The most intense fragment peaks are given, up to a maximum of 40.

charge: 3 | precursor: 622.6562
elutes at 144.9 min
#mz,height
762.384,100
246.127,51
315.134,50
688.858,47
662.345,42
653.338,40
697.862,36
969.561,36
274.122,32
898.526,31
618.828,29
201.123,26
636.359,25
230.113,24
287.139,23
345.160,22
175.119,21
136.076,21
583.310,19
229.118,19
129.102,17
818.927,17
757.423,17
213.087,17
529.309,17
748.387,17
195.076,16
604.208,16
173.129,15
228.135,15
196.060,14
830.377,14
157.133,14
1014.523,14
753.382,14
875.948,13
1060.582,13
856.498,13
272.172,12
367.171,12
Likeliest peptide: TQHLRPGFLDASAELNP
Chance of being right: 0.99
Modified residues: none; Molecular formula: C82H128N24O26; Calculated monoisotopic mass: 1864.9432 Da; Precursor error: +1.9 ppm; Bond coverage: 10 of 16; Precursor neutral mass: 1864.947 Da
Matched peaks: internal-LD-CO at 201.123 | b2-NH3 at 213.087 | internal-LN at 228.135 | internal-LD at 229.118 | b2 at 230.113 | b3 at 367.171 | b10++ at 583.310 | b11++ at 618.828 | b5 at 636.359 | b12-H2O++ at 653.338 | b12++ at 662.345 | b13-H2O++ at 688.858 | b13++ at 697.862 | b14-H2O++ at 753.382 | b14++ at 762.384 | b15++ at 818.927 | b16++ at 875.948

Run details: Conditions of this sample: organism: Synechococcus; treatment: cyanophage infection. Protease used: trypsin. Mass spectrometer Q Exactive, fragmentation HCD.